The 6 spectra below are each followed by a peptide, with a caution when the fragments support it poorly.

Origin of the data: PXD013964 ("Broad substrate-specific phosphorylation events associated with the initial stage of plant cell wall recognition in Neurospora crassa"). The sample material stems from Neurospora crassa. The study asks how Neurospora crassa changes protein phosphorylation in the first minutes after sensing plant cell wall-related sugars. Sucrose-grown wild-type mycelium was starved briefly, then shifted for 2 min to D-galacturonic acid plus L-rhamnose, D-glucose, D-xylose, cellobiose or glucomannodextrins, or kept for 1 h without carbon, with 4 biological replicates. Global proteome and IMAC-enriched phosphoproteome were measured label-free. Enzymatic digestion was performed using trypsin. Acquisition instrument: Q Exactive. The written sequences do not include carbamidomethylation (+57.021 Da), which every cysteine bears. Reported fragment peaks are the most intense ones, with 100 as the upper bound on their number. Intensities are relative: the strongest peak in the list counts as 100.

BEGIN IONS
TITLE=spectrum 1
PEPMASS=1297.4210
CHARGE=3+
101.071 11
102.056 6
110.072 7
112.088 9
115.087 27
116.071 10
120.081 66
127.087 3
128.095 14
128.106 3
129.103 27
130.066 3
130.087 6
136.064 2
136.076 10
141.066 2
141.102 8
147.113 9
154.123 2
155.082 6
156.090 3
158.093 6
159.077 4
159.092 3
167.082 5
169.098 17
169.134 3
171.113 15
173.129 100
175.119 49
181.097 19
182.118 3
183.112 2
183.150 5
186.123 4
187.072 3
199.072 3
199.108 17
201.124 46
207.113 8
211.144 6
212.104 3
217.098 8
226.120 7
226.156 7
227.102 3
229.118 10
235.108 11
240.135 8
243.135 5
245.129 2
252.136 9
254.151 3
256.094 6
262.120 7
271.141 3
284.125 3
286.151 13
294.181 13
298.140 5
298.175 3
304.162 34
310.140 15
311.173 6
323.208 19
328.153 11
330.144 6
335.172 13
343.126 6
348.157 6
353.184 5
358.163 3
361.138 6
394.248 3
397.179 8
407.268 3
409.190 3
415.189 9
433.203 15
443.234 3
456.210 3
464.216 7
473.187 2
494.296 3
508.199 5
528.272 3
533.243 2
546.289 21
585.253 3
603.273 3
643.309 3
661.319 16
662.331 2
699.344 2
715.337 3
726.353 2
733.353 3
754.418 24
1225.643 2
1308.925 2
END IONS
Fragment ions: none made
Shortlist: unidentified

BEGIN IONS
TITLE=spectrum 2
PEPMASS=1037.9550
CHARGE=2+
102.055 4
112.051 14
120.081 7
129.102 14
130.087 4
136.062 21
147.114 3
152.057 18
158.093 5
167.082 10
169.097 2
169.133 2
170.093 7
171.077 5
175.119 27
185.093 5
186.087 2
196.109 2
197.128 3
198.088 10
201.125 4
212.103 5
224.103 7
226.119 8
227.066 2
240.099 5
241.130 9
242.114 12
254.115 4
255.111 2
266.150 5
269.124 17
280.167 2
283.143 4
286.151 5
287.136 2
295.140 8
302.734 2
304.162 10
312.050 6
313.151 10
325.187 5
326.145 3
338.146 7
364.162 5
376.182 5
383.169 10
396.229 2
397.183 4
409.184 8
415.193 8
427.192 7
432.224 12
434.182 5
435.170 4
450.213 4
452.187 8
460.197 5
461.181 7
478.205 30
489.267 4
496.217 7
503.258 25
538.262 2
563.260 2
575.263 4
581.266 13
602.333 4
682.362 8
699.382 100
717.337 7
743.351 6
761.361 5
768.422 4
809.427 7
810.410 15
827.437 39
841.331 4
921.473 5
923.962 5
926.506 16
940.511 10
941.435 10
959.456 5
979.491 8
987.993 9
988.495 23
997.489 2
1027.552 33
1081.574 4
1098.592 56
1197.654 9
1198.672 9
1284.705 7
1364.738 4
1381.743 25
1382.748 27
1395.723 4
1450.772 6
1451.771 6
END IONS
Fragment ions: none made
Shortlist: no peptide assigned

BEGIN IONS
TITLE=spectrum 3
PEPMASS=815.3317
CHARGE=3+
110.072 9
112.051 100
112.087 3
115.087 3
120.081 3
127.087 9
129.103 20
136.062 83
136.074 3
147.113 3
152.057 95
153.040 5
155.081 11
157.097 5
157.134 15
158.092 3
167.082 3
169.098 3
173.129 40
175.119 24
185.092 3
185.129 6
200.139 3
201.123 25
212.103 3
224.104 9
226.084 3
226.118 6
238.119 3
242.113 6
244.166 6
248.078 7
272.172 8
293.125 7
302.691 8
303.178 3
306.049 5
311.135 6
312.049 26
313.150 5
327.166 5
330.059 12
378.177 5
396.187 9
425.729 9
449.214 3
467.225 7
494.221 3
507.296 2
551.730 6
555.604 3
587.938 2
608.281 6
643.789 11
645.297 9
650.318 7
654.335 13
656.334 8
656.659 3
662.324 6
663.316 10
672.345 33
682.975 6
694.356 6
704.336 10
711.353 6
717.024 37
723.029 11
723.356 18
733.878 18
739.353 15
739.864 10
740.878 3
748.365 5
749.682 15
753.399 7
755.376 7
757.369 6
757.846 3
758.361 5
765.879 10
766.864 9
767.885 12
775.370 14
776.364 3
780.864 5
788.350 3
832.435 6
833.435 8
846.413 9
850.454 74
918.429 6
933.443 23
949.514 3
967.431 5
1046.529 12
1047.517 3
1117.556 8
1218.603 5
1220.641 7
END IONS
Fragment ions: none made
Shortlist: no confident match

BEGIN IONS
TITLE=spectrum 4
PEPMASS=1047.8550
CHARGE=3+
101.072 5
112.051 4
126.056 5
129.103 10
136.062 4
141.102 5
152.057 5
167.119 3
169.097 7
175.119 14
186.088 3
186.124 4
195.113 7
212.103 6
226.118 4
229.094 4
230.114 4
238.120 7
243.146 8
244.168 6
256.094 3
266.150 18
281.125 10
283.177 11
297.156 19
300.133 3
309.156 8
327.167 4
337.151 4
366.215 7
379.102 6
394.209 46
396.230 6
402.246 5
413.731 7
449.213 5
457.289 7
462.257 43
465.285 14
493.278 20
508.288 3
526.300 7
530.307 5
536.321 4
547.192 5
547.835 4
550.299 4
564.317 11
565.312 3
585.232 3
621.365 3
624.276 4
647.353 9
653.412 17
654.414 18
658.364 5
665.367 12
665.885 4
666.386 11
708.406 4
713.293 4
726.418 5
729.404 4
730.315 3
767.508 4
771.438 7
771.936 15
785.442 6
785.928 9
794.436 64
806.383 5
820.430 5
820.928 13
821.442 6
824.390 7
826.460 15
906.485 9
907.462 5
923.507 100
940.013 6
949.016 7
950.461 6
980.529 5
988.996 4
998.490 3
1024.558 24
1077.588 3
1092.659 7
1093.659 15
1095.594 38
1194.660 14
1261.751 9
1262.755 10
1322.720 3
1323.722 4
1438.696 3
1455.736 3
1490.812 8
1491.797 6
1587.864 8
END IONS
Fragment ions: none made
Shortlist: no confident match

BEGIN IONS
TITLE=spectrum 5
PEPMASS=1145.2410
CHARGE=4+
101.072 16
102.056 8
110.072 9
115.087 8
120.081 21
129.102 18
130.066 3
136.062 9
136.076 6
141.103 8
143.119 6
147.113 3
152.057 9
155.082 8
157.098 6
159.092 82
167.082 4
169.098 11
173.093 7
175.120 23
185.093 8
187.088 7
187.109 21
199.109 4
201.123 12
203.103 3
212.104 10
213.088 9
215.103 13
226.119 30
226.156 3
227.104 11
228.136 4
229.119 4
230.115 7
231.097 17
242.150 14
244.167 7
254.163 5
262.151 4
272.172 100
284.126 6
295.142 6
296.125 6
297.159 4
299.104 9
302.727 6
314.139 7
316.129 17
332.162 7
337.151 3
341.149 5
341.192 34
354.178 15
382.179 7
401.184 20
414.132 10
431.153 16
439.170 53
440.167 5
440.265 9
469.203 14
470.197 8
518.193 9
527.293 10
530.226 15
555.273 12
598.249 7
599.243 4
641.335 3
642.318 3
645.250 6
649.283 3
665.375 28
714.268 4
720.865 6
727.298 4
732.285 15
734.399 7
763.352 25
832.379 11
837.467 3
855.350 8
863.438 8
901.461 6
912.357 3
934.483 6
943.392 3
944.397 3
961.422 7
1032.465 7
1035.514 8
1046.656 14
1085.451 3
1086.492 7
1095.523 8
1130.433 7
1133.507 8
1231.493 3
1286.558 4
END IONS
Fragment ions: none made
Shortlist: unassigned

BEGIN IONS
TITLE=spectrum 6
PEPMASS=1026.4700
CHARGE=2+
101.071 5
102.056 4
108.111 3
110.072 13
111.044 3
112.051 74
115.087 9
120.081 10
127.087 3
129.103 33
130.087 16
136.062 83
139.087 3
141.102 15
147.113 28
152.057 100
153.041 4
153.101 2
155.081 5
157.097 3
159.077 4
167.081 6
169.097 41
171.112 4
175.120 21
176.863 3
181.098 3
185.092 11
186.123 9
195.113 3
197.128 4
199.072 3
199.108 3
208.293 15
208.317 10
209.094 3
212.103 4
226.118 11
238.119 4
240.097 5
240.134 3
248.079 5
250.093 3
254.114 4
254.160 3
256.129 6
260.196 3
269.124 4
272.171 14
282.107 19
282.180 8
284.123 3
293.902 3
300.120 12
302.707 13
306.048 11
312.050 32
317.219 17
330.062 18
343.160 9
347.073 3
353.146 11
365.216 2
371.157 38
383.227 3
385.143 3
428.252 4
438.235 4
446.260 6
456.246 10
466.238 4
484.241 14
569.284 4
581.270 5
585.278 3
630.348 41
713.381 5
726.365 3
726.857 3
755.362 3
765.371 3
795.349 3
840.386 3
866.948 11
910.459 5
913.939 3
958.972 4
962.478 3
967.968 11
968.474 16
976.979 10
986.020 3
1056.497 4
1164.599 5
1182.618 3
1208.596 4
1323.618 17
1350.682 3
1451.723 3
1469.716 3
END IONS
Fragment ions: none made
Shortlist: none found